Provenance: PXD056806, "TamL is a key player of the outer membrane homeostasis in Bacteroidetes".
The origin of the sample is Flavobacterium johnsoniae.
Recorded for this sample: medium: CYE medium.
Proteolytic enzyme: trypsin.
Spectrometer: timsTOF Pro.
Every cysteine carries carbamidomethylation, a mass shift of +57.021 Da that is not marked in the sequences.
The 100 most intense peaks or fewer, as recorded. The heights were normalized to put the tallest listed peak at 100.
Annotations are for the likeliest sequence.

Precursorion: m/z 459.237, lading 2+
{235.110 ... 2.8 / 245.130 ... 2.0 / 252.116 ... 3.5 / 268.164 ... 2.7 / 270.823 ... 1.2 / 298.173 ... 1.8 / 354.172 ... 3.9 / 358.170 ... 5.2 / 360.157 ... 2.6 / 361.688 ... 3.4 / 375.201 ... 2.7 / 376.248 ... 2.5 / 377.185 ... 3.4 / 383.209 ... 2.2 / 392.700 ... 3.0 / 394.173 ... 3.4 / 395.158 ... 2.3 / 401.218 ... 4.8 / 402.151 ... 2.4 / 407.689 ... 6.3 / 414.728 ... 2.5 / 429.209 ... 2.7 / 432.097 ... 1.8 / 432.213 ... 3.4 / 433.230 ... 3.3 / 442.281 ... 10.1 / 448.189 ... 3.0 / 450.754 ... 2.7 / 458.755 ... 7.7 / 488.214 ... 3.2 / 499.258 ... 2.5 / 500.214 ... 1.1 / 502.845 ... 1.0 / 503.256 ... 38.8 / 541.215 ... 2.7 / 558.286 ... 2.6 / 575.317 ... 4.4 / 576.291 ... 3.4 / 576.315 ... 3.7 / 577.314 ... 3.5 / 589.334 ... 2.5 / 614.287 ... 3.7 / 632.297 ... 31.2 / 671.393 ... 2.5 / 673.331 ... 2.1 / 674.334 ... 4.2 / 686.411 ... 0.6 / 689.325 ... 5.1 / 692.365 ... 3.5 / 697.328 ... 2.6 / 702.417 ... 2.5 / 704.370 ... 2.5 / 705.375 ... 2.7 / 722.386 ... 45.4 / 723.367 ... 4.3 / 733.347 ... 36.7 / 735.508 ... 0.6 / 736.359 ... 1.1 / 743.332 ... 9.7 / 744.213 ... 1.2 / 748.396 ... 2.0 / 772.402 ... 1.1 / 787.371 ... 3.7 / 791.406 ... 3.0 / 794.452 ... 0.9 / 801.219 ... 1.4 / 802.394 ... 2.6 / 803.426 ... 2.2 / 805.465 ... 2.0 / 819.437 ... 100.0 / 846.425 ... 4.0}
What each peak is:
375.201  y3 +AER
432.213  y4 +G
503.256  y5 +A
632.297  y6 +E
733.347  y7 +T
846.425  y8 +L
358.170  y3-NH3
614.287  y6-H2O
268.164  b3-H2O
Call: ALTEAGAER
Probability correct: 99%
Competing matches: none
Elemental formula: C37H64N12O15
Theoretical neutral mass: 916.4614 Da
Share of listed intensity explained: 28%
Backbone bonds with an ion: 6 of 8
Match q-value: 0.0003
Source protein: Signal peptidase I (SAMN05444388_103189, A0A1M5KRY5)
Organism: Flavobacterium johnsoniae
Precursor neutral mass: 916.459 Da
Order not fixed by the main ion series: A7-R9